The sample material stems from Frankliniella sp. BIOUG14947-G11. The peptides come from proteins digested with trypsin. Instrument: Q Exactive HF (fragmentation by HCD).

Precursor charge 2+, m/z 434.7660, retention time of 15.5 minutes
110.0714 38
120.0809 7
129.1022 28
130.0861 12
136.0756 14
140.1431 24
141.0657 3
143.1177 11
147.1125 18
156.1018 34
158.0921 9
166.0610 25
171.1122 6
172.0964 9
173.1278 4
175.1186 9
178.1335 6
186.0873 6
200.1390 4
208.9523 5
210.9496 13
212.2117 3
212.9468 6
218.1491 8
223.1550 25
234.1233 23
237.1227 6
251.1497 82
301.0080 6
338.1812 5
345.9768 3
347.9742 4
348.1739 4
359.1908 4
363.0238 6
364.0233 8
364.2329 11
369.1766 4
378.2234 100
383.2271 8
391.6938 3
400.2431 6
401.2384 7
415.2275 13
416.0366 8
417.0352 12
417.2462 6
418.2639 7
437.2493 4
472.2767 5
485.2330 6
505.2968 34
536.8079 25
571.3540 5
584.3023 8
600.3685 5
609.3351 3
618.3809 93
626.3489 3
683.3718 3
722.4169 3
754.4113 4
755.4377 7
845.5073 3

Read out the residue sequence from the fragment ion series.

Neutral mass 867.517 Da (precursor m/z 434.7660, 2+).

Here is the y series, read from the C-terminus and starting from water plus a proton (19.018):
y1 147.1125: +128.0947 = K
y2 218.1491: +71.0366 = A
y 418.2639: +200.1148 = tentatively L/I + S, or T + V, order unknown
y 505.2968: +87.0329 = S
y 618.3809: +113.0841 = L/I
y 755.4377: +137.0568 = H
Subtract the last y ion from the whole peptide (MH+): 113.09 = L/I

b series, reading in from the N-terminus, initial value a proton (1.007):
b2 251.1497: +250.1424 = tentatively H + L/I, order unknown
b3 364.2329: +113.0832 = L/I
b 722.4169: +358.1840 = an unread stretch
MH+ - H2O - last b ion: 128.10 = K

That gives LHLS{200.1148}AK; these steps do not settle the rest. L is written for L/I.

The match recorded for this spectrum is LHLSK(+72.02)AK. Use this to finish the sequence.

K(+72.02) weighs 200.116, for the gap of 200.1148.
The whole peptide comes to 867.518 Da, against 867.517 measured.

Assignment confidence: highly likely, 90%
Fragment assignments: 147.1125 (y1+) | 218.1491 (y2+) | 418.2639 (y3+) | 505.2968 (y4+) | 618.3809 (y5+) | 755.4377 (y6+) | 378.2234 (y6++) | 251.1497 (b2+) | 364.2329 (b3+) | 722.4169 (b6+) | 129.1022 (y1-H2O+) | 130.0861 (y1-NH3+) | 200.1390 (y2-H2O+) | 401.2384 (y3-NH3+) | 600.3685 (y5-H2O+) | 223.1550 (a2+) | 338.1812 (internal-HLS) | 359.1908 (internal-SK(+72.02)A) | 472.2767 (internal-LSK(+72.02)A) | 110.0714 (Imm-H)